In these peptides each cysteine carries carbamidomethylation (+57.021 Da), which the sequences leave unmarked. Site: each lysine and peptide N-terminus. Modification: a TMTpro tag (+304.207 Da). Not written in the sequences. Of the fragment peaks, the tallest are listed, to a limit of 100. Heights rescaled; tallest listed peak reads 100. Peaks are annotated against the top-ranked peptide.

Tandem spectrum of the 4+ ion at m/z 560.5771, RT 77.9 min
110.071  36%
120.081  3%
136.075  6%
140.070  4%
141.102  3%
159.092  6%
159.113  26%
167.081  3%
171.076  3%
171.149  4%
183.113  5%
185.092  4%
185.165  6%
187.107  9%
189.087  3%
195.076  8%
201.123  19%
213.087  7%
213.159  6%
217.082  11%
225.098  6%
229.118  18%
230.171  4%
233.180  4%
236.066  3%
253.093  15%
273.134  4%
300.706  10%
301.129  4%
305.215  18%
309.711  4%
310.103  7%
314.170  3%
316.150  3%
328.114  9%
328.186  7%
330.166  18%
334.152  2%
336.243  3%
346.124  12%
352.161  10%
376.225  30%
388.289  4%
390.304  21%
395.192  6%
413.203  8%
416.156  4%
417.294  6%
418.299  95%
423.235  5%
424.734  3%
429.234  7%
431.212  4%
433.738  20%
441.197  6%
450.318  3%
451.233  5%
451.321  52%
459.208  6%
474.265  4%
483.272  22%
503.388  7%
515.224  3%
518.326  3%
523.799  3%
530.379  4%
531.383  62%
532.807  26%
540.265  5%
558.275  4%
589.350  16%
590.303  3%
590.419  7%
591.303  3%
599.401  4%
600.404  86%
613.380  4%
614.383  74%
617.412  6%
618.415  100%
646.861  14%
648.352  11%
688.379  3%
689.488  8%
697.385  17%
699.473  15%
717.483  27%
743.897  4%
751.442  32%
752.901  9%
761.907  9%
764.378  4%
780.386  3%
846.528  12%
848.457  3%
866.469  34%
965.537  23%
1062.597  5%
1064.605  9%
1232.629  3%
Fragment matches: H immonium (110.071), Y immonium (136.075), internal SV-CO (159.113), internal IS-H2O (183.113), internal IV-CO (185.165), internal SV (187.107), internal TD-CO (189.087), internal IS (201.123), internal IV (213.159), internal TD (217.082), internal DH-CO (225.098), internal VE (229.118), internal DH (253.093), internal HY-CO (273.134), internal HY (301.129), intact tag (305.215), internal VVD (314.170), internal SVE (316.150), internal ETD-H2O (328.114), internal DIV (328.186), internal VET (330.166), internal ETD (346.124), internal VDH (352.161), y3++ (376.225), a1 (390.304), internal DHY (416.156), b1 (418.299), y4-H2O++ (424.734), internal ISVE (429.234), y4++ (433.738), internal VVDH (451.233), y1 (451.321), internal ETDI (459.208), y5-H2O++ (474.265), y5++ (483.272), a2 (503.388), internal VDHY (515.224), y6-H2O++ (523.799), b2 (531.383), y6++ (532.807), y7++ (589.350), a3 (590.419), b3-H2O (600.404), y2 (614.383), b3 (618.415), y8++ (646.861), y9-H2O++ (688.379), a4 (689.488), y9++ (697.385), b4-H2O (699.473), b4 (717.483), y3 (751.442), y10-H2O++ (752.901), y10++ (761.907), b5 (846.528), y4-H2O (848.457), y4 (866.469), y5 (965.537), b7 (1062.597), y6 (1064.605)
ID: LISVETDIVVDHYK
Match confidence: almost certain
Molecular formula: C90[13C]14H169N19[15N]4O30
Monoisotopic mass: 2238.2757 Da
Precursor error: +1.6 ppm
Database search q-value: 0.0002
Source protein: Heat shock protein 75 kDa, mitochondrial (TRAP1, Q12931)
Position in protein: 547-560
Taxon: Homo sapiens
Residues the ladder does not order: none

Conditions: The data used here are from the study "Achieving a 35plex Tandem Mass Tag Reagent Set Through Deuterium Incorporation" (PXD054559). The specimen is from Homo sapiens. Recorded for this sample: material: cells. Proteolysis was carried out with trypsin. Fragmentation method: HCD.